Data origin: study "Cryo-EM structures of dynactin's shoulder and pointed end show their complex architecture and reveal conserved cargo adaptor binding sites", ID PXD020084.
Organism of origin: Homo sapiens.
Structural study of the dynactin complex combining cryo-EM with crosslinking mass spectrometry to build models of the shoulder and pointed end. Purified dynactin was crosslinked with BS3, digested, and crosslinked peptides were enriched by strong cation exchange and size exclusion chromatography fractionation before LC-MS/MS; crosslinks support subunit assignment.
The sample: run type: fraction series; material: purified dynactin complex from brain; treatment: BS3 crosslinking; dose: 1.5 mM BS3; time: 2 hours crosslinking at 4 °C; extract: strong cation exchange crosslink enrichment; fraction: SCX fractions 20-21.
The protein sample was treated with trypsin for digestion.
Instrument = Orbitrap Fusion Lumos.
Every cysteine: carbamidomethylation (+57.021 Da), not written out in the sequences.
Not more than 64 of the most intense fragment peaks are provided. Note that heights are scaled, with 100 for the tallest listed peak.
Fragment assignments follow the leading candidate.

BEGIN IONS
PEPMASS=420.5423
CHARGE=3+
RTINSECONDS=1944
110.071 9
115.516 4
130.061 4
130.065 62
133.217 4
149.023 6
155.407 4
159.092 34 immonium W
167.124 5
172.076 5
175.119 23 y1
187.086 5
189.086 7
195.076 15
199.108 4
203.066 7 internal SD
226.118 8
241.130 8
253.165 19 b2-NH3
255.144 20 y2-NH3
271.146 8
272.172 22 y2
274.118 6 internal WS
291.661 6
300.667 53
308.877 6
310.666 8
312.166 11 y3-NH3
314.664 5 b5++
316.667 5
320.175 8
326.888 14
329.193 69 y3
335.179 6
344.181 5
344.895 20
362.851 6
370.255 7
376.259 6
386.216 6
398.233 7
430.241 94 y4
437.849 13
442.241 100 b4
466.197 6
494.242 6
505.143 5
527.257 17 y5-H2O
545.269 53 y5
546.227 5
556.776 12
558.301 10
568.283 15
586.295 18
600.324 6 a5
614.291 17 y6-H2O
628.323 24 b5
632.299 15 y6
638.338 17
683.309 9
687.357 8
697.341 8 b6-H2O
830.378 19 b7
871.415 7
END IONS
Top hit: LRGDWSDTGPR (prob. 99%)
Modifications: none
Formula: C53H82N18O18
Theoretical neutral mass: 1258.6054 Da
Precursor mass error: -0.3 ppm
Share of listed intensity explained: 56%
Source protein: DDB1- and CUL4-associated factor 6 (DCAF6, Q58WW2)
Organism: Homo sapiens
Precursor neutral mass: 1258.605 Da